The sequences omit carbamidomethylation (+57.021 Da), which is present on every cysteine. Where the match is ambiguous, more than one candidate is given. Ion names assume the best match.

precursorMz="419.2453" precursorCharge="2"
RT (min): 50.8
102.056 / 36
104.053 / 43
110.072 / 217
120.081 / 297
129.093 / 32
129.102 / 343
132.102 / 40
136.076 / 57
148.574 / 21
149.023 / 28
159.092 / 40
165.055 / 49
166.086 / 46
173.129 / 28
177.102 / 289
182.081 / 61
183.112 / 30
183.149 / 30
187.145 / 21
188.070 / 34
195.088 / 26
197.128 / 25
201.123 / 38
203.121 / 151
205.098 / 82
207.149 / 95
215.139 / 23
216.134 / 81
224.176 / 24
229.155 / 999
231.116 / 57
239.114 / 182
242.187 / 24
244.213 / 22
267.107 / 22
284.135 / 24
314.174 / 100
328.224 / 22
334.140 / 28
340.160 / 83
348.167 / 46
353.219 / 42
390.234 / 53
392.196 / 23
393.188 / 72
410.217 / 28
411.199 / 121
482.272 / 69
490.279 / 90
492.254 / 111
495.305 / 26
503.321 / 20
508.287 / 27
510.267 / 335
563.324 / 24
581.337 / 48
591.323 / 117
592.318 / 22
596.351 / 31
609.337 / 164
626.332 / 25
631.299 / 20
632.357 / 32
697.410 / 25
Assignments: y1 132.10; y2 229.16; y3 328.22; b2 239.11; b3 340.16; b4 411.20; b5 510.27; b6 609.34; b4-H2O 393.19; b5-H2O 492.25; b6-H2O 591.32; a5 482.27; a6 581.34; VP internal 197.13; immonium H 110.07
Peptide: THTAVVPL (confidence 99%)
Theoretical neutral mass: 836.4756 Da
Precursor mass error: +0.5 ppm
Cleavages seen: 6 of 7

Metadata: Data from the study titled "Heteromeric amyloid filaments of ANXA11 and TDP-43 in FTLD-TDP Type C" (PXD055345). Biological source: Homo sapiens. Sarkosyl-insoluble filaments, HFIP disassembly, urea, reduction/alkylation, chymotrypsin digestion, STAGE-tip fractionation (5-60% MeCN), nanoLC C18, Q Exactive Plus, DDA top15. Sample conditions: material: prefrontal cortex, sarkosyl-insoluble filament extract; clinical group: FTLD-TDP type C; extract: sarkosyl-insoluble, chymotrypsin digest; fraction: 2. Proteins were digested with chymotrypsin. Precursors were fragmented using HCD; instrument: Q Exactive Plus.